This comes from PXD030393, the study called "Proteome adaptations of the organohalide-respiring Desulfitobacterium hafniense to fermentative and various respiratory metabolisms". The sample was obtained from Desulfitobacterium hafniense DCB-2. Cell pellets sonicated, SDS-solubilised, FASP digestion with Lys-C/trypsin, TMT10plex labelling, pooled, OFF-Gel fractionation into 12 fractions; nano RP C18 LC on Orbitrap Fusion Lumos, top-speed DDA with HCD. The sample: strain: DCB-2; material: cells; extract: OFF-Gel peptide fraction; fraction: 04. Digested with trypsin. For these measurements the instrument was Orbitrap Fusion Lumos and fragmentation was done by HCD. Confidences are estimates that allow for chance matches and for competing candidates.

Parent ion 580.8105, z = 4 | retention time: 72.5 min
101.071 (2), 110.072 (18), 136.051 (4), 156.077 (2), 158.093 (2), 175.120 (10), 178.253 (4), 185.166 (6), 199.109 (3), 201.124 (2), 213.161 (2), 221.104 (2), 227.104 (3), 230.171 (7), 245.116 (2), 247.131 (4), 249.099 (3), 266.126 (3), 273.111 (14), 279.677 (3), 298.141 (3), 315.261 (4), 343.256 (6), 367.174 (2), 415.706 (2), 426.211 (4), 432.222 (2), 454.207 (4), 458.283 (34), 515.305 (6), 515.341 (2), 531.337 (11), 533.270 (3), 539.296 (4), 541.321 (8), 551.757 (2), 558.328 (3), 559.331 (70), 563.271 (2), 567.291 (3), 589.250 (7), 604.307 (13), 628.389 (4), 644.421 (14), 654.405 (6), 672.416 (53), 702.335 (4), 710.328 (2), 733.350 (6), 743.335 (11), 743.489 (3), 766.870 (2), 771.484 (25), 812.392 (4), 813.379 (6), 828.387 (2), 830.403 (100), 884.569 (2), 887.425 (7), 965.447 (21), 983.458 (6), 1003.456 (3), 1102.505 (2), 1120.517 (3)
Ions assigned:
175.120  y1 +R
432.222  y3 +QE
533.270  y4 +T
604.307  y5 +A
733.350  y6 +E
830.403  y7 +P
415.706  y7 2+
983.458  y8 +H[+15.9949]
1120.517  y9 +H
343.256  b1 +[+229.1629]-I
458.283  b2 +D
559.331  b3 +T
672.416  b4 +I
771.484  b5 +V
884.569  b6 +I
158.093  y1-NH3
812.392  y7-H2O
813.379  y7-NH3
965.447  y8-H2O
1102.505  y9-H2O
551.757  y9-H2O 2+
541.321  b3-H2O
654.405  b4-H2O
315.261  a1
531.337  a3
644.421  a4
743.489  a5
185.166  int. IV-CO
199.109  int. PE-CO
201.124  int. IS
213.161  int. IV
227.104  int. PE
266.126  int. QH
298.141  int. PEA
367.174  int. TQH
454.207  int. STQH
101.071  imm. Q
110.072  imm. H
230.171  cleaved tag
Peptide call: [+229.1629]-IDTIVISTQHH[+15.9949]PEATQER
Reliability: 90%
Molecular formula: C96[13C]4H163N28[15N]O34 | Intensity explained: 82% | Bond coverage: 14 of 17 | Organism: Desulfitobacterium hafniense